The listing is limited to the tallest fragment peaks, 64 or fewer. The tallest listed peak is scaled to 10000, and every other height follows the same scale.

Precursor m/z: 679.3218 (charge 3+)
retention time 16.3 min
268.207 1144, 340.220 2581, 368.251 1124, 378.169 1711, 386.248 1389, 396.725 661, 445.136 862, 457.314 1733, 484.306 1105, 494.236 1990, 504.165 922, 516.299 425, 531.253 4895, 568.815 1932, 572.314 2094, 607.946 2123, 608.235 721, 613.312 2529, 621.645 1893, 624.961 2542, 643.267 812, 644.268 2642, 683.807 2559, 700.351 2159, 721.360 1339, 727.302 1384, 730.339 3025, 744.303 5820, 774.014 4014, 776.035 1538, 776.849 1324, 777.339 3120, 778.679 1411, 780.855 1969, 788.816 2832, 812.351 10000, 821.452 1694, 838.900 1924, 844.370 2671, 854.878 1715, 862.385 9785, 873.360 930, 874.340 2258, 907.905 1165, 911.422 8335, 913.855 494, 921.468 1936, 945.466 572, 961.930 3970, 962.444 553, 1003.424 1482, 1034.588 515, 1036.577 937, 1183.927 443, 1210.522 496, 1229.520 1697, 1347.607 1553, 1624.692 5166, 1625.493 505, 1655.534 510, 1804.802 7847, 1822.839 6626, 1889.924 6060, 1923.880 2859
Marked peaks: 643.27 y5, 744.30 y6 +T, 873.36 y7 +E, 1229.52 y10 +NIE, 683.81 y11++ +H, 812.35 y14++ +AGE, 911.42 y16++ +VV, 607.95 y16+++, 961.93 y17++ +T, 484.31 b5, 921.47 b9, 1889.92 b17, 945.47 b17++, 727.30 y6-NH3, 1804.80 y16-NH3, 494.24 EHNI internal
Candidate: ITVVAGEHNIEETEHTEQ (0.99)
Modifications: none
Theoretical neutral mass: 2034.9494 Da
Error: -2.9 ppm
Explained intensity: 37%
Bond coverage: 11 of 17
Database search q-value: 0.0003
Source protein: Coagulation factor IX (F9, P00740)
Organism: Homo sapiens
Precursor neutral mass: 2034.944 Da
Specificity: one end was not made by the enzyme
Order not shown by the fragments: G6-E7, I10-E11, E14-E17

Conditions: Sample: Homo sapiens. Proteolysis: trypsin. MS instrument: maXis.